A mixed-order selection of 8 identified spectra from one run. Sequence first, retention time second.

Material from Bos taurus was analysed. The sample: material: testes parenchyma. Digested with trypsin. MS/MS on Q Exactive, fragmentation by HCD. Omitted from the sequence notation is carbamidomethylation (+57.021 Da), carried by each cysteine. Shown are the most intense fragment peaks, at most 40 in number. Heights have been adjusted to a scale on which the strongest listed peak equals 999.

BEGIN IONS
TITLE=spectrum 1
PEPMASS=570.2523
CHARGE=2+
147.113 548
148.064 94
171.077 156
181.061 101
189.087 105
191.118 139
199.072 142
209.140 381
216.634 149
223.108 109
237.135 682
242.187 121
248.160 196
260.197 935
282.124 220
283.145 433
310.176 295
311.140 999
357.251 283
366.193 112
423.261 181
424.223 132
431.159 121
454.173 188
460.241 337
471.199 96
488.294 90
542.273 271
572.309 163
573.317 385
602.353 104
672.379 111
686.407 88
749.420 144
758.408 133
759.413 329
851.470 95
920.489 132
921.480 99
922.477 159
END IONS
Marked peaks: 147.113 -> y1, 260.197 -> y2, 357.251 -> y3, 488.294 -> y4, 242.187 -> y2-H2O
ID: EDEDYMPIK
Match confidence: high
tR = 48.5 min

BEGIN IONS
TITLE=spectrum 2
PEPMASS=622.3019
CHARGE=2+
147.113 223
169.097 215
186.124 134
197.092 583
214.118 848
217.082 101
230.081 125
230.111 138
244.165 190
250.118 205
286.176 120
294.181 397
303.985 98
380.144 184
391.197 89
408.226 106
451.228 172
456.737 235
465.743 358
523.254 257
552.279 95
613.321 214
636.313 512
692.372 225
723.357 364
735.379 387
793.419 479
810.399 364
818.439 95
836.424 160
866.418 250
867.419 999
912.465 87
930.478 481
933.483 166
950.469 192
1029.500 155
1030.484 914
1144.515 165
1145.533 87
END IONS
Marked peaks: 147.113 -> y1, 294.181 -> y2, 523.254 -> y4, 810.399 -> y7, 867.419 -> y8, 1030.484 -> y9, 214.118 -> b2, 391.197 -> y3-H2O, 197.092 -> b2-NH3, 186.124 -> a2
ID: VNYGSSINDFK
Match confidence: high
Probably mixed in: TDYMVGSYGPR, 2+, precursor 623.28. Ions: 217.082 -> b2, 380.144 -> b3, 636.313 -> y6, 735.379 -> y7, 866.418 -> y8, 1144.515 -> y10
tR = 47.9 min

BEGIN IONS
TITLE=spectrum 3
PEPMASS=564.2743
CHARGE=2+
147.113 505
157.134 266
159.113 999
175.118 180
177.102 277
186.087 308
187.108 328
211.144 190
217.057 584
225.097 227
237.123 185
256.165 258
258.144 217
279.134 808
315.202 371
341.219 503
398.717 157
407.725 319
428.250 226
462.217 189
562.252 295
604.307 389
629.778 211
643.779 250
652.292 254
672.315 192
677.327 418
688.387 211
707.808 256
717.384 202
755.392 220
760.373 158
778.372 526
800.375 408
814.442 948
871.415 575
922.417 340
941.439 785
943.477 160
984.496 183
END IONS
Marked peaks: 147.113 -> y1, 315.202 -> y3, 677.327 -> y6, 778.372 -> y7, 941.439 -> y8, 187.108 -> b2, 462.217 -> y8-H2O 2+, 159.113 -> a2
ID: SVYTCTTPAK
Match confidence: high
Probably mixed in: ANEPLTSSPGR, 2+, precursor 564.79. Ions: 175.118 -> y1, 186.087 -> b2, 604.307 -> y6, 717.384 -> y7, 800.375 -> b8, 814.442 -> y8, 943.477 -> y9
tR = 24.4 min

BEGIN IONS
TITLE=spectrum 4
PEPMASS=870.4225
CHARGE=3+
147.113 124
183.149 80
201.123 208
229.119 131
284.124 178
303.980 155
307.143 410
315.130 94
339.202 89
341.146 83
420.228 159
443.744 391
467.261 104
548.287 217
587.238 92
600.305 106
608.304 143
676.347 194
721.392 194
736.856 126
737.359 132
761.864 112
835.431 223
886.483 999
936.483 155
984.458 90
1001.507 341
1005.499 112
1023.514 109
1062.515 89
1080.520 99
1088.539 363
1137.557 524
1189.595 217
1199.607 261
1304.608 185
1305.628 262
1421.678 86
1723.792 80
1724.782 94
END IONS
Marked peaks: 147.113 -> y1, 307.143 -> y2, 420.228 -> y3, 548.287 -> y4, 676.347 -> y5, 886.483 -> y7, 443.744 -> y7 2+, 1001.507 -> y8, 1088.539 -> y9, 1189.595 -> y10, 1304.608 -> y11, 736.856 -> y13 2+, 229.119 -> b2, 608.304 -> b5, 721.392 -> b6, 835.431 -> b7, 936.483 -> b8, 1023.514 -> b9, 1080.520 -> b10, 1137.557 -> b11, 1305.628 -> b13, 1723.792 -> b17, 1005.499 -> b9-H2O, 1062.515 -> b10-H2O, 201.123 -> a2, 284.124 -> internal PAD, 339.202 -> internal PLQ, 341.146 -> internal GPAD, 467.261 -> internal PLQQ, 737.359 -> y13 2+ iso1, 1724.782 -> b17 iso1
ID: DIIEHLNTSGGPADTSDPLQQICK
Match confidence: high
tR = 75.7 min

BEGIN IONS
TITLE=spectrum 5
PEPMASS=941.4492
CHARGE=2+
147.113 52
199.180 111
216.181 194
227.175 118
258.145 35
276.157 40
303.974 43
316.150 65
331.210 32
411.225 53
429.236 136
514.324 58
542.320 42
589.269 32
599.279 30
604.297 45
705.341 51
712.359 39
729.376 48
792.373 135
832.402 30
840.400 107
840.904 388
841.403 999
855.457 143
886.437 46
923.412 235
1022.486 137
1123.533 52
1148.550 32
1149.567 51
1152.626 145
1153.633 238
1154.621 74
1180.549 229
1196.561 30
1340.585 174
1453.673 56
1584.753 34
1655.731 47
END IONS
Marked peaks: 147.113 -> y1, 276.157 -> y2, 604.297 -> y5, 705.341 -> y6, 792.373 -> y7, 923.412 -> y8, 1022.486 -> y9, 1123.533 -> y10, 1180.549 -> y11, 1340.585 -> y12, 1453.673 -> y13, 1655.731 -> y15, 227.175 -> b2, 429.236 -> b4, 542.320 -> b5, 258.145 -> y2-H2O, 411.225 -> b4-H2O, 199.180 -> a2, 514.324 -> a5, 316.150 -> internal LSD
ID: LLSDLCGTVMSTNDVEK
Match confidence: high
tR = 71.2 min

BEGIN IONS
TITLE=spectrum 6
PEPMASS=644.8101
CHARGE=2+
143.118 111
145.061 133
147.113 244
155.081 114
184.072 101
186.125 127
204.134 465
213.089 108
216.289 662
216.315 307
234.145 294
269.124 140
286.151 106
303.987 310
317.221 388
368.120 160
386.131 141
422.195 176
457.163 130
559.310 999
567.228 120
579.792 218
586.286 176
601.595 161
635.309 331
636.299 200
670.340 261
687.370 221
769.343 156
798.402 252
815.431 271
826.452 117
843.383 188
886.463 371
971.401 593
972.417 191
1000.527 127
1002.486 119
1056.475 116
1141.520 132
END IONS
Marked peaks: 147.113 -> y1, 234.145 -> y2, 559.310 -> y5, 687.370 -> y6, 815.431 -> y7, 886.463 -> y8, 145.061 -> b2, 670.340 -> y6-NH3, 798.402 -> y7-NH3, 184.072 -> b3-H2O, 386.131 -> b5-NH3, 457.163 -> b6-NH3, 636.299 -> precursor-NH3 2+
ID: GSGSNAQQPDLSK
Match confidence: high
tR = 19.3 min

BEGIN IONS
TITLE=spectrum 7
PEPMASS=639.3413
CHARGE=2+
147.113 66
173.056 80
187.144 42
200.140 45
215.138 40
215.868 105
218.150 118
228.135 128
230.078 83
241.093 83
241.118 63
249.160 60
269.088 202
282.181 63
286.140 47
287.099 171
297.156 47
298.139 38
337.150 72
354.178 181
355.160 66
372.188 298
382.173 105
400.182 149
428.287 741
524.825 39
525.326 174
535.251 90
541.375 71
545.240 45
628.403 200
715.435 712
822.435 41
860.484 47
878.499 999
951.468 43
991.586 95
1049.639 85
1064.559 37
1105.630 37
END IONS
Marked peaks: 147.113 -> y1, 218.150 -> y2, 428.287 -> y4, 541.375 -> y5, 628.403 -> y6, 715.435 -> y7, 878.499 -> y8, 991.586 -> y9, 1105.630 -> y11, 173.056 -> b2, 230.078 -> b3, 287.099 -> b4, 400.182 -> b5, 200.140 -> y2-H2O, 860.484 -> y8-H2O, 269.088 -> b4-H2O, 382.173 -> b5-H2O, 545.240 -> b6-H2O, 372.188 -> a5, 228.135 -> internal GGL, 282.181 -> internal PLA
ID: GDGGLYSSLPLAK
Match confidence: high
tR = 70.1 min

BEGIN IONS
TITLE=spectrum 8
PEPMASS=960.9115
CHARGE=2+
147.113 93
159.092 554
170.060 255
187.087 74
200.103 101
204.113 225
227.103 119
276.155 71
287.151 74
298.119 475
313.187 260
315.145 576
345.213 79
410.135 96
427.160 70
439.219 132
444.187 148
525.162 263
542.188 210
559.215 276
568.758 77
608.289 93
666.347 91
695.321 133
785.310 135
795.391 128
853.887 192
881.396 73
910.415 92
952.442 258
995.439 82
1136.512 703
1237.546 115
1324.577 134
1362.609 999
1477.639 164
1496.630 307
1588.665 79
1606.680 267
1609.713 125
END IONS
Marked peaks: 147.113 -> y1, 276.155 -> y2, 439.219 -> y3, 666.347 -> y5, 795.391 -> y6, 910.415 -> y7, 1136.512 -> y9, 568.758 -> y9 2+, 1362.609 -> y11, 1477.639 -> y12, 1606.680 -> y13, 315.145 -> b2, 444.187 -> b3, 559.215 -> b4, 785.310 -> b6, 1588.665 -> y13-H2O, 298.119 -> b2-NH3, 427.160 -> b3-NH3, 542.188 -> b4-NH3, 287.151 -> a2, 227.103 -> internal PE, 159.092 -> imm. W
ID: WQEDPEPEDENLYEK
Match confidence: high
Probably mixed in: QALLGDSGGQNWSSGTTDK, 2+, precursor 961.45. Ions: 200.103 -> b2, 313.187 -> b3, 608.289 -> y6, 695.321 -> y7, 881.396 -> y8, 995.439 -> y9, 1237.546 -> y12, 1324.577 -> y13, 1496.630 -> y15, 1609.713 -> y16
tR = 51.2 min